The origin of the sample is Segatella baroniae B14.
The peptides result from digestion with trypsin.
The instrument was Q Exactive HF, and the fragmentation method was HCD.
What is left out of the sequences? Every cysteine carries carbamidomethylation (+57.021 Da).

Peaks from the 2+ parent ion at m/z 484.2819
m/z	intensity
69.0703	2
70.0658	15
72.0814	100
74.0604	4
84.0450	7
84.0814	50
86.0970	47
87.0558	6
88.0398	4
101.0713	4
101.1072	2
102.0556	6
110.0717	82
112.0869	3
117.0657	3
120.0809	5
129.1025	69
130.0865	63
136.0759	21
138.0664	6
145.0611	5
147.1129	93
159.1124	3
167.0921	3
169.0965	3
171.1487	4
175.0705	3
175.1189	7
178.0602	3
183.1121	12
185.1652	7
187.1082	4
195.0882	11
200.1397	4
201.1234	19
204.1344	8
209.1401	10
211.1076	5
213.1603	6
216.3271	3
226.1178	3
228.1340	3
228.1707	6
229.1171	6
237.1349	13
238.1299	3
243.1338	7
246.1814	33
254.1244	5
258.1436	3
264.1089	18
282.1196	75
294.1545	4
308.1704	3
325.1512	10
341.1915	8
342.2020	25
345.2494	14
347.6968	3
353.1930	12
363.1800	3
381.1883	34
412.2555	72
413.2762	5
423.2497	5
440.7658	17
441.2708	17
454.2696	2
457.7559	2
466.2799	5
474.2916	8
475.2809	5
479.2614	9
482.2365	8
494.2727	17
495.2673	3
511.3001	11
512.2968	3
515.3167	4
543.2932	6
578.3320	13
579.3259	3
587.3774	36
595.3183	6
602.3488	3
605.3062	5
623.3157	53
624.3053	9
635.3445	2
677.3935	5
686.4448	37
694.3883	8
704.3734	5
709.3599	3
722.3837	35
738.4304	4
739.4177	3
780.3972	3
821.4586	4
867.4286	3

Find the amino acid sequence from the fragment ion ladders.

The precursor at m/z 484.2819 with charge 2+ has a neutral mass of 966.549 Da.

Reading from the C-terminal end, the y series starts at water plus a proton (19.018):
y1 147.1129: +128.0951 = K
y2 246.1814: +99.0685 = V
y3 345.2494: +99.0680 = V
y4 474.2916: +129.0422 = E
y5 587.3774: +113.0858 = L/I
y6 686.4448: +99.0674 = V
Intact peptide (MH+) less the final y ion: 281.11 = an unresolved gap

b ladder from the N-terminus, baseline proton = 1.007:
b2 145.0611: +144.0538 = a gap that may be G + S (this step gives no order)
b3 282.1196: +137.0585 = H
b4 381.1883: +99.0687 = V
b5 494.2727: +113.0844 = L/I
b6 623.3157: +129.0430 = E
b7 722.3837: +99.0680 = V
b8 821.4586: +99.0749 = V
Final b -> MH+ less water: 128.09 = K

So far the sequence reads {144.0538}HVLEVVK, with masses in place of the unread parts. Mass does not tell L from I, so L stands for either.

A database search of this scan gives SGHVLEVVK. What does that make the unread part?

The gap of 144.0538 is SG, calculated 144.053.
Peptide mass: 966.550 Da (calculated).

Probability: 0.99
Fragment annotation: y1 (147.1129) | y2 (246.1814) | y3 (345.2494) | y4 (474.2916) | y5 (587.3774) | y6 (686.4448) | y7++ (412.2555) | y8++ (440.7658) | b2 (145.0611) | b3 (282.1196) | b4 (381.1883) | b5 (494.2727) | b6 (623.3157) | b7 (722.3837) | b8 (821.4586) | y1-H2O (129.1025) | y1-NH3 (130.0865) | y2-H2O (228.1707) | b3-H2O (264.1089) | b4-H2O (363.1800) | b6-H2O (605.3062) | b7-H2O (704.3734) | a2 (117.0657) | a3 (254.1244) | a4 (353.1930) | a5 (466.2799) | a7 (694.3883) | prec-H2O++ (475.2809) | internal GH-CO (167.0921) | internal VL-CO (185.1652) | internal GH (195.0882) | internal EV-CO (201.1234) | internal HV-CO (209.1401) | internal EV-H2O (211.1076) | internal VL (213.1603) | internal EV (229.1171) | internal HV (237.1349) | internal LE (243.1338) | internal GHV (294.1545) | internal VLE (342.2020) | internal VLEV (441.2708) | internal HVLE (479.2614) | immonium V (72.0814) | immonium E-H2O (84.0450) | immonium K-NH3 (84.0814) | immonium L/I (86.0970) | immonium K (101.1072) | immonium E (102.0556) | immonium H (110.0717)
Another precursor seems to contribute: VSANIGYSR (2+, m/z 483.75): y1 (175.1189) | b2 (187.1082) | b3 (258.1436) | y4 (482.2365) | y5 (595.3183) | y6 (709.3599) | y7 (780.3972) | y8 (867.4286)